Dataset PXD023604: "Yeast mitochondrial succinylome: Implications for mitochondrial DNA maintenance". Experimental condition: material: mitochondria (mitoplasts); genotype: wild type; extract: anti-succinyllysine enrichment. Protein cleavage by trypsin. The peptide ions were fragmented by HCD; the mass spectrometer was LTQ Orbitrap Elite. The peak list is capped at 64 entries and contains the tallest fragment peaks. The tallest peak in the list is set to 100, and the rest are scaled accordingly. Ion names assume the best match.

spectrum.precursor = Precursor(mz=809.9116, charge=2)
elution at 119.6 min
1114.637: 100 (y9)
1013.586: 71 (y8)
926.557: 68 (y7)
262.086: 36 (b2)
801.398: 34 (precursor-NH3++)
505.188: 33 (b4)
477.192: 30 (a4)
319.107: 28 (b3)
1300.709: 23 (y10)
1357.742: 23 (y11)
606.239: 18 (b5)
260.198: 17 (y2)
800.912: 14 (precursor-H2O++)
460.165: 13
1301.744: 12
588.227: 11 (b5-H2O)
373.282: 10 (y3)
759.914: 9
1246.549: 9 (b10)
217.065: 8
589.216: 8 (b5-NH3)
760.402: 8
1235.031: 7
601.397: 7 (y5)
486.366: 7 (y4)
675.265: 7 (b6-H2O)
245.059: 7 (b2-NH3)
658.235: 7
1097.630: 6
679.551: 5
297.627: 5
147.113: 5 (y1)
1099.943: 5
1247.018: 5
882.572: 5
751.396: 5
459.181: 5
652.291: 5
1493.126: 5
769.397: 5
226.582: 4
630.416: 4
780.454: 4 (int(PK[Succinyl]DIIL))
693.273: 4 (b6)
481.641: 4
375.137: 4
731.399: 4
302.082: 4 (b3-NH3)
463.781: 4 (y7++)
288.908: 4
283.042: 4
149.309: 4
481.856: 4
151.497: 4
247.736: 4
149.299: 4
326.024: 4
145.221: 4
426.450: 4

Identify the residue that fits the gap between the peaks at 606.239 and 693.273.
Here the gap is 87.034, a match for serine (S) with its residue mass of 87.032.

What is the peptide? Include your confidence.
M[Oxidation]NGWTSPK[Succinyl]DIILK - confident, 99%

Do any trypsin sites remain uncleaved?
No site was missed.

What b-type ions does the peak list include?
b2, b3, b4, b5, b6 and b10.

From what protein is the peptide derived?
Aconitate hydratase, mitochondrial (ACO1, P19414), residues 234 to 246.